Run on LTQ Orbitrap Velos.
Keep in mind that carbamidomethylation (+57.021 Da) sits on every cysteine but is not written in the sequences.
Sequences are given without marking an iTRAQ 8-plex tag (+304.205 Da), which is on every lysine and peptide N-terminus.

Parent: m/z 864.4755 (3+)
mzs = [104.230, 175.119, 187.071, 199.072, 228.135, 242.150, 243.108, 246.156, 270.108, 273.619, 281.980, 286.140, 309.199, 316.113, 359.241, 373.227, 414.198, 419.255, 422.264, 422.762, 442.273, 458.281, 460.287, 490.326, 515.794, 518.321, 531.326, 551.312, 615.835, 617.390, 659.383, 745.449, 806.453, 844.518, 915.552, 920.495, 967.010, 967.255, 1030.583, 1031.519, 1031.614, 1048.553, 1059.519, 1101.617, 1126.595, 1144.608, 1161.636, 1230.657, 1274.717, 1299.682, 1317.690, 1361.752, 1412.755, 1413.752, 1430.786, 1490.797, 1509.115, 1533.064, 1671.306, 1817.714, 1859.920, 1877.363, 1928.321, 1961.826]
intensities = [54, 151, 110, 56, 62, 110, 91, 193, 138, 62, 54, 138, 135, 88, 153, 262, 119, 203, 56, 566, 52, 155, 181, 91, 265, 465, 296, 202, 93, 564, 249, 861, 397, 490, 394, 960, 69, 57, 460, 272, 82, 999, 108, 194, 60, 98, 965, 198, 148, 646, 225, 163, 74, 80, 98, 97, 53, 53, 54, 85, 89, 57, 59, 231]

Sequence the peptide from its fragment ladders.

Neutral mass 2590.405 Da (precursor m/z 864.4755, 3+).

y series, reading in from the C-terminus, initial value water plus a proton (19.018):
y1 175.119: +156.101 = R
y2 246.156: +71.037 = A
y3 359.241: +113.085 = L/I
y4 460.287: +101.046 = T
y5 531.326: +71.039 = A
y6 659.383: +128.057 = Q
y7 806.453: +147.070 = F
y8 920.495: +114.042 = N
y9 1048.553: +128.058 = Q
y10 1161.636: +113.083 = L/I
y11 1274.717: +113.081 = L/I
y12 1361.752: +87.035 = S
y13 1490.797: +129.045 = E
Step from the final y ion to the whole peptide (MH+): 1100.61 = unidentified residues

Reading the b ions from the N-terminus, with a proton (1.007) as the start:
b1 419.255: +418.248 = N with the terminal +304.21
b2 518.321: +99.066 = V
b3 617.390: +99.069 = V
b4 745.449: +128.059 = Q
b5 844.518: +99.069 = V
b6 915.552: +71.034 = A
b7 1030.583: +115.031 = D
b8 1101.617: +71.034 = A
b9 1230.657: +129.040 = E
b10 1317.690: +87.033 = S
b11 1430.786: +113.096 = L/I

The matching sequence is NVVQVADAESILQNFQATLAR, which has a calculated mass of 2590.402 Da. The ladders do not distinguish L from I.

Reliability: 99%
Ions assigned:
m/z 175.119: y1+
m/z 187.071: internal-AD
m/z 228.135: internal-VQ
m/z 242.150: internal-LQ
m/z 243.108: internal-QN
m/z 246.156: y2+
m/z 286.140: internal-VAD
m/z 316.113: internal-DAE
m/z 359.241: y3+
m/z 414.198: internal-QVAD
m/z 419.255: b1+
m/z 442.273: y4-H2O+
m/z 460.287: y4+
m/z 490.326: a2+
m/z 518.321: b2+
m/z 531.326: y5+
m/z 617.390: b3+
m/z 659.383: y6+
m/z 745.449: b4+
m/z 806.453: y7+
m/z 844.518: b5+
m/z 915.552: b6+
m/z 920.495: y8+
m/z 1030.583: b7+
m/z 1031.519: y9-NH3+
m/z 1048.553: y9+
m/z 1101.617: b8+
m/z 1144.608: y10-NH3+
m/z 1161.636: y10+
m/z 1230.657: b9+
m/z 1274.717: y11+
m/z 1299.682: b10-H2O+
m/z 1317.690: b10+
m/z 1361.752: y12+
m/z 1412.755: b11-H2O+
m/z 1413.752: b11-NH3+
m/z 1430.786: b11+
m/z 1490.797: y13+